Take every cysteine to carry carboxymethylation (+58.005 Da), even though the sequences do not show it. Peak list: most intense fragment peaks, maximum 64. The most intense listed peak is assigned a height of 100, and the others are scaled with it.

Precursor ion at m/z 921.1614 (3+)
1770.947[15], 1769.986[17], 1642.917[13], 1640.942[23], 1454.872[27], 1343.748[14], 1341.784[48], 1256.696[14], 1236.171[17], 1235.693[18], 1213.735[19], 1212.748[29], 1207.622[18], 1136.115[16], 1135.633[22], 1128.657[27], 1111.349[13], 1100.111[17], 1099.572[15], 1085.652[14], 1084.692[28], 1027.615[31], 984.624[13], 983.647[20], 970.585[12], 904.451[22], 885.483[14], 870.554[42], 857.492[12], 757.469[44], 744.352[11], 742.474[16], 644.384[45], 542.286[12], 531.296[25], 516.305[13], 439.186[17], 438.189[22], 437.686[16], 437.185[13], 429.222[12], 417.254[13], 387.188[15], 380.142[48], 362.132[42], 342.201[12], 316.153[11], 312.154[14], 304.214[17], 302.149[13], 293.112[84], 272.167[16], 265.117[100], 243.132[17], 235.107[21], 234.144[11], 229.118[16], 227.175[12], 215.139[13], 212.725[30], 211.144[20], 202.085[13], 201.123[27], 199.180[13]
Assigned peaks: {"y3+": 417.254, "y4+": 531.296, "y5+": 644.384, "y6+": 757.469, "y7+": 870.554, "y8+": 983.647, "y9+": 1084.692, "y10+": 1212.748, "y11+": 1341.784, "y12+": 1454.872, "y13+": 1640.942, "y14+": 1769.986, "y14++": 885.483, "b2+": 293.112, "b3+": 380.142, "b3-H2O+": 362.132, "a2+": 265.117, "int(LL-CO)": 199.180, "int(SL)": 201.123, "int(TI)": 215.139, "int(LL)": 227.175, "int(DL)": 229.118, "int(LE)": 243.132, "int(DLL)": 342.201, "int(LASD)": 387.188}
Best candidate: YESLASDLLEWIEQTIIILNNRK [confident]
Monoisotopic mass: 2760.4698 Da
Residues whose order the peaks leave open: Y1-E2, L4-L9, N21-K23

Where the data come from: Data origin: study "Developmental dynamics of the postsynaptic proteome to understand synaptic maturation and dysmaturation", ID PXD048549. Organisms in this study: Callithrix jacchus and Mus musculus. Conditions of this sample: health: normal; time: adult; extract: postsynaptic density fraction. Cleavage enzyme: trypsin. The instrument was Q Exactive HF-X, and the fragmentation method was HCD.